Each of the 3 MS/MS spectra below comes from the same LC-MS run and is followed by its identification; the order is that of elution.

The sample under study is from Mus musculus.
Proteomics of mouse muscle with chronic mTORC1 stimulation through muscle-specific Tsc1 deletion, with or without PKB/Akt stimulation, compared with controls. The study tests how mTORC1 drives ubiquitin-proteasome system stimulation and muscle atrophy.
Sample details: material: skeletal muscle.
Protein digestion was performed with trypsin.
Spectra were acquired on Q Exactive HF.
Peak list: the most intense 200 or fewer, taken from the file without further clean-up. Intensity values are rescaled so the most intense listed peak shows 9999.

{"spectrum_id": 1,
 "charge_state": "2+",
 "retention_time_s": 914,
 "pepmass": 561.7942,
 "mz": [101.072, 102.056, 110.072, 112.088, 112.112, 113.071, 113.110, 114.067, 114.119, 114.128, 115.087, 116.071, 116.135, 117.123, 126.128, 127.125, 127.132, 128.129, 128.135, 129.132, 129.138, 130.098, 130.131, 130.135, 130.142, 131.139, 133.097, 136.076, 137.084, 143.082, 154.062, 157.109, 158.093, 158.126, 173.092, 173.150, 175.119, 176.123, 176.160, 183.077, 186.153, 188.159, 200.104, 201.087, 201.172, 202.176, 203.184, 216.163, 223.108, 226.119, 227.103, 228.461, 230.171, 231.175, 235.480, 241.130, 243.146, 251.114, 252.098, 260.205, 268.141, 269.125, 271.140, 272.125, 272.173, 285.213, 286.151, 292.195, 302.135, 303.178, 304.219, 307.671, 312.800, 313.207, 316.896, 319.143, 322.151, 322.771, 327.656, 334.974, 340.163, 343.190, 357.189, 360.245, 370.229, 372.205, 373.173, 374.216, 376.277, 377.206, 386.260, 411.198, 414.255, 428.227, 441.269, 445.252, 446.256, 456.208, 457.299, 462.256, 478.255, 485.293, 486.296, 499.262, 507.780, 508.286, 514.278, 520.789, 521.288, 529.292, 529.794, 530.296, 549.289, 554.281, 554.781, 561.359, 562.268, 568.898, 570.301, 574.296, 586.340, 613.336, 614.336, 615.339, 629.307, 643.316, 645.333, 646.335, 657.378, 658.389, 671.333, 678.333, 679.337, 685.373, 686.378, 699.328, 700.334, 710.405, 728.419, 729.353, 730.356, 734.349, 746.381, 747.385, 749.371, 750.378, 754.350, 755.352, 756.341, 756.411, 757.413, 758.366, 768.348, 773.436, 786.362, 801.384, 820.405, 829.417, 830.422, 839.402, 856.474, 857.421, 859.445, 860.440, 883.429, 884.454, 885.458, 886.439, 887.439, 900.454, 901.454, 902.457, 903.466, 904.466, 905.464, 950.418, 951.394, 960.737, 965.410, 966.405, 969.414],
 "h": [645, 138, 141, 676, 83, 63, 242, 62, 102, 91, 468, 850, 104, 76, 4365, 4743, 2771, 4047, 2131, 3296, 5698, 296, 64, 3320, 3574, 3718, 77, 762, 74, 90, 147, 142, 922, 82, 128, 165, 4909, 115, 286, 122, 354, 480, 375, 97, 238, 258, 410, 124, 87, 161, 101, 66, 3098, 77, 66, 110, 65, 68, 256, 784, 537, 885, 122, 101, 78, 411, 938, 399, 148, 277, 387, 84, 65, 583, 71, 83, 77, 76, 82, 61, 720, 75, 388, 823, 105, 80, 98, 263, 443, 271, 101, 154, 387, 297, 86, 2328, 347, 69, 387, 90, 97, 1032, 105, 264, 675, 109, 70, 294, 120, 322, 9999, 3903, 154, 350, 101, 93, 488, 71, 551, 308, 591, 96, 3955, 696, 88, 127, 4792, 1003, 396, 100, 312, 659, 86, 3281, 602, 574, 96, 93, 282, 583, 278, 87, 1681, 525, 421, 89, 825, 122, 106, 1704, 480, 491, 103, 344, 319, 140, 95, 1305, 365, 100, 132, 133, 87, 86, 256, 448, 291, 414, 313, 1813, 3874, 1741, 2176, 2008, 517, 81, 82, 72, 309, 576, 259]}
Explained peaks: 175.119: y1 +R | 303.178: y2 +Q | 374.216: y3 +A | 445.252: y4 +A | 574.296: y5 +E | 645.333: y6 +A | 746.381: y7 +T | 377.206: b1 +[+229.1629]-M[+15.9949] | 478.255: b2 +T | 549.289: b3 +A | 678.333: b4 +E | 749.371: b5 +A | 820.405: b6 +A | 157.109: y1-H2O | 158.093: y1-NH3 | 286.151: y2-NH3 | 357.189: y3-NH3 | 428.227: y4-NH3 | 729.353: y7-NH3 | 414.255: b2-CH4SO | 485.293: b3-CH4SO | 614.336: b4-CH4SO | 685.373: b5-CH4SO | 756.411: b6-CH4SO | 529.794: parent-CH4SO++ | 271.140: int(AAQ) | 272.125: int(AEA) | 302.135: int(TAE) | 373.173: int(TAEA) | 101.072: immonium Q | 102.056: immonium E | 112.088: immonium R-NH3 | 230.171: intact tag | 126.128: tag reporter | 127.125: tag reporter | 127.132: tag reporter | 128.129: tag reporter | 128.135: tag reporter | 129.132: tag reporter | 129.138: tag reporter | 130.131: tag reporter | 130.135: tag reporter | 130.142: tag reporter | 131.139: tag reporter | 176.123: y1 iso1 | 231.175: intact tag iso1 | 446.256: y4 iso1 | 486.296: b3-CH4SO iso1 | 530.296: parent-CH4SO++ iso1 | 615.339: b4-CH4SO iso1 | 646.335: y6 iso1 | 679.337: b4 iso1 | 686.378: b5-CH4SO iso1 | 730.356: y7-NH3 iso1 | 747.385: y7 iso1 | 750.378: b5 iso1 | 757.413: b6-CH4SO iso1
Putative peptide: [+229.1629]-M[+15.9949]TAEAAQR
Assignment confidence: very strong
Species: Mus musculus
Stretches of unproven order: none

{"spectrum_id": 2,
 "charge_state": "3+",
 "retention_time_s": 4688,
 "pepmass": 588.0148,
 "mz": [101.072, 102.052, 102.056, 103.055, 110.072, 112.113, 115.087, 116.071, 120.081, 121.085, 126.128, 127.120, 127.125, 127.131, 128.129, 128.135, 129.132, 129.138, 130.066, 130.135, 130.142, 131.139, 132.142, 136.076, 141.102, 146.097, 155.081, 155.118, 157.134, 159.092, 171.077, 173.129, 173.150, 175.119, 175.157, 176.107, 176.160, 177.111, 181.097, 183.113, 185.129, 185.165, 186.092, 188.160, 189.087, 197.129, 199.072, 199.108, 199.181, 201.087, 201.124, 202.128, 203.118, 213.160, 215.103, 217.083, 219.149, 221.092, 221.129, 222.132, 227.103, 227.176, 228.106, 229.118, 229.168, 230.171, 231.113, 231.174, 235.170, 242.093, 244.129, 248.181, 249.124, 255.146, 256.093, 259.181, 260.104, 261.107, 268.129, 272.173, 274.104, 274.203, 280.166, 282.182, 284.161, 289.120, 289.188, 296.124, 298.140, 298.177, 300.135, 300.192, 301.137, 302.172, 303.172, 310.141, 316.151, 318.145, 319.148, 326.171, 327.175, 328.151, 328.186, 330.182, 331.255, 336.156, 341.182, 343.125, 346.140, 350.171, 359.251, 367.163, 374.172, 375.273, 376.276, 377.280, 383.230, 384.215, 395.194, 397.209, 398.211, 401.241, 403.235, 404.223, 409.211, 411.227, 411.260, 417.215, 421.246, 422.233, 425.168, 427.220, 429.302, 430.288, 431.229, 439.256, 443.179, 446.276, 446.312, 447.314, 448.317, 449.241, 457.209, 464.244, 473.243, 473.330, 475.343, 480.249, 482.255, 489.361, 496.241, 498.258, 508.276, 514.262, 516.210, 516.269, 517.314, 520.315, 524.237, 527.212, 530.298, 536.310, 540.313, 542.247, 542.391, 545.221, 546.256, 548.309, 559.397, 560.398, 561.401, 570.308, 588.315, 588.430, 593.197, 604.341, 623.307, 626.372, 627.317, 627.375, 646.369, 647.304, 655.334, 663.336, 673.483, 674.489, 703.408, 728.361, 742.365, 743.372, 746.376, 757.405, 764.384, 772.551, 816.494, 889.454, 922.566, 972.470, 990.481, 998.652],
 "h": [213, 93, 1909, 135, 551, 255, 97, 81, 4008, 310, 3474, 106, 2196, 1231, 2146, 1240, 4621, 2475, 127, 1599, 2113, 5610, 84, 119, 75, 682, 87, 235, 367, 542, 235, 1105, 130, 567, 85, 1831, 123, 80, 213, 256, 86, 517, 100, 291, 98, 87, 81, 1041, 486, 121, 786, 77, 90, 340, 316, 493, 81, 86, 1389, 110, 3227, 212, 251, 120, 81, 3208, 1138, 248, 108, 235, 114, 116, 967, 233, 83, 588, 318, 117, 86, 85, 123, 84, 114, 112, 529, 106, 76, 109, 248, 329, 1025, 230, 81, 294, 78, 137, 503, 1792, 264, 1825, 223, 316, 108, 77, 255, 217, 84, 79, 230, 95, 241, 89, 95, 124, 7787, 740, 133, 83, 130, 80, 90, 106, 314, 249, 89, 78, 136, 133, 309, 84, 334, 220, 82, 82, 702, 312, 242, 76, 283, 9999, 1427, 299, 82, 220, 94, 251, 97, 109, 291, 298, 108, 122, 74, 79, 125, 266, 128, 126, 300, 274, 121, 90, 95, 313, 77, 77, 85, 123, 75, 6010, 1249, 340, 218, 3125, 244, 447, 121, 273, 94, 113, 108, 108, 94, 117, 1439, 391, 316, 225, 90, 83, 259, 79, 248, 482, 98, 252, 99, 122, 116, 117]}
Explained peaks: 376.276: y1 +K[+229.1629] | 447.314: y2 +A | 560.398: y3 +L | 673.483: y4 +I | 772.551: y5 +V | 998.652: y7 +PE | 249.124: b2 +FT | 336.156: b3 +S | 449.241: b4 +I | 548.309: b5 +V | 663.336: b6 +D | 764.384: b7 +T | 990.481: b9 +PE | 359.251: y1-NH3 | 429.302: y2-H2O | 430.288: y2-NH3 | 542.391: y3-H2O | 231.113: b2-H2O | 318.145: b3-H2O | 431.229: b4-H2O | 530.298: b5-H2O | 746.376: b7-H2O | 972.470: b9-H2O | 221.129: a2 | 421.246: a4 | 520.315: a5 | 157.134: int(LA-CO) | 171.077: int(TS-H2O) | 173.129: int(SI-CO) | 181.097: int(TP-H2O) | 183.113: int(SI-H2O) | 185.129: int(LA) | 185.165: int(IV-CO) | 189.087: int(TS) | 199.072: int(DT-H2O) | 199.108: int(TP) | 199.181: int(IL-CO) | 201.124: int(SI) | 213.160: int(IV) | 215.103: int(VD) | 217.083: int(DT) | 227.103: int(PE) | 227.176: int(IL) | 229.118: int(EV) | 282.182: int(SIV-H2O) | 284.161: int(TSI-H2O) | 298.140: int(VDT-H2O) | 300.192: int(SIV) | 302.172: int(TSI) | 310.141: int(TPE-H2O) | 316.151: int(VDT) | 326.171: int(PEV) | 328.151: int(TPE) | 328.186: int(IVD) | 401.241: int(TSIV) | 427.220: int(TPEV) | 439.256: int(PEVI) | 443.179: int(DTPE) | 102.056: immonium E | 120.081: immonium F | 230.171: intact tag | 126.128: tag reporter | 127.120: tag reporter | 127.125: tag reporter | 127.131: tag reporter | 128.129: tag reporter | 128.135: tag reporter | 129.132: tag reporter | 129.138: tag reporter | 130.135: tag reporter | 130.142: tag reporter | 131.139: tag reporter | 121.085: immonium F iso1 | 132.142: tag reporter iso1 | 202.128: int(SI) iso1 | 222.132: a2 iso1 | 228.106: int(PE) iso1 | 231.174: intact tag iso1 | 303.172: int(TSI) iso1 | 319.148: b3-H2O iso1 | 327.175: int(PEV) iso1 | 377.280: y1 iso1 | 448.317: y2 iso1 | 561.401: y3 iso1 | 674.489: y4 iso1
Putative peptide: FTSIVDTPEVILAK[+229.1629]
Assignment confidence: very strong
Species: Mus musculus
Stretches of unproven order: F1-T2, P8-E9

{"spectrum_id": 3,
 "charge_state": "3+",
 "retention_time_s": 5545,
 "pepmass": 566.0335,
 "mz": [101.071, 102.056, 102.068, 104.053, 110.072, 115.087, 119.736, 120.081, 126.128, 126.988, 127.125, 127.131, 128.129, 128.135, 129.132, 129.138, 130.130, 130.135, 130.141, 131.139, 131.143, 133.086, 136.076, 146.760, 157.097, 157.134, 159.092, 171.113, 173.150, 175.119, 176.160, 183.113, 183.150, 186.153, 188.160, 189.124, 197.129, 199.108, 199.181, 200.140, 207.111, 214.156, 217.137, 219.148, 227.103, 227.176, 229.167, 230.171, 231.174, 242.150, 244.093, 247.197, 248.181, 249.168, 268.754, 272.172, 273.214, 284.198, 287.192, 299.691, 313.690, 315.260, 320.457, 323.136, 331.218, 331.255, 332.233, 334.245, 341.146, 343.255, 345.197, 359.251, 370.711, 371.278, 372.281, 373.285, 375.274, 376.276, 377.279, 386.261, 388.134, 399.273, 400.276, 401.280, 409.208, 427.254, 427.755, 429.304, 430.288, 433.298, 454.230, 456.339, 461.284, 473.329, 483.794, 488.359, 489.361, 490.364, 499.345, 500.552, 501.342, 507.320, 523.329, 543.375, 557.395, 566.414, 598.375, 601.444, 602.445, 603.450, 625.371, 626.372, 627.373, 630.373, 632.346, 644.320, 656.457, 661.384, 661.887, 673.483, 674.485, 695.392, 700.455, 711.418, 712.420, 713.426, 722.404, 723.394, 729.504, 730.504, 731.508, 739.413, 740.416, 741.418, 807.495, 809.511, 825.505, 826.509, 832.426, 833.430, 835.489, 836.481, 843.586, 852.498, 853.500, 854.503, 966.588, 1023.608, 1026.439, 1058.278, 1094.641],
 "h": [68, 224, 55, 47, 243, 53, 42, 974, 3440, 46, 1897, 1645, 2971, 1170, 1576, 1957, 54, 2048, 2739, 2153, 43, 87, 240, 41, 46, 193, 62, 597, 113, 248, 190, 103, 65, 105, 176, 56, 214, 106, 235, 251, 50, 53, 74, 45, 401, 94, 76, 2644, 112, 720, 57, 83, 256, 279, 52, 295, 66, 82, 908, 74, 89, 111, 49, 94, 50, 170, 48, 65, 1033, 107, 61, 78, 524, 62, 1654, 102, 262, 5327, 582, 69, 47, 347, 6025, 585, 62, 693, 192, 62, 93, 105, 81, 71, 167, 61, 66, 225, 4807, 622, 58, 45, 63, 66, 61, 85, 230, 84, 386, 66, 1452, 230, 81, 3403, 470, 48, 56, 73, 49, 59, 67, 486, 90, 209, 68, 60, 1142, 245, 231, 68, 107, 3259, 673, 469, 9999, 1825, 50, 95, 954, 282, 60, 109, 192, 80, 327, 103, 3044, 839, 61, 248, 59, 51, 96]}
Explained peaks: 376.276: y1 +K[+229.1629] | 489.361: y2 +L | 602.445: y3 +L | 673.483: y4 +A | 730.504: y5 +G | 843.586: y6 +I | 287.192: b1 +[+229.1629]-G | 400.276: b2 +I | 626.372: b4 +PE | 740.416: b5 +N | 853.500: b6 +L | 966.588: b7 +I | 1023.608: b8 +G | 1094.641: b9 +A | 359.251: y1-NH3 | 656.457: y4-NH3 | 722.404: b5-H2O | 723.394: b5-NH3 | 835.489: b6-H2O | 836.481: b6-NH3 | 372.281: a2 | 598.375: a4 | 712.420: a5 | 825.505: a6 | 171.113: int(IG) | 199.108: int(PE-CO) | 199.181: int(LI-CO) | 227.103: int(PE) | 227.176: int(LI) | 242.150: int(IGA) | 244.093: int(EN) | 284.198: int(LIG) | 323.136: int(PEN-H2O) | 341.146: int(PEN) | 454.230: int(IPEN) | 102.056: immonium E | 230.171: intact tag | 126.128: tag reporter | 127.125: tag reporter | 127.131: tag reporter | 128.129: tag reporter | 128.135: tag reporter | 129.132: tag reporter | 129.138: tag reporter | 130.130: tag reporter | 130.135: tag reporter | 130.141: tag reporter | 131.139: tag reporter | 131.143: tag reporter | 231.174: intact tag iso1 | 373.285: a2 iso1 | 377.279: y1 iso1 | 401.280: b2 iso1 | 490.364: y2 iso1 | 603.450: y3 iso1 | 627.373: b4 iso1 | 674.485: y4 iso1 | 713.426: a5 iso1 | 731.508: y5 iso1 | 741.418: b5 iso1 | 826.509: a6 iso1 | 854.503: b6 iso1
Putative peptide: [+229.1629]-GIPENLIGALLK[+229.1629]
Assignment confidence: very strong
Species: Mus musculus
Stretches of unproven order: P3-E4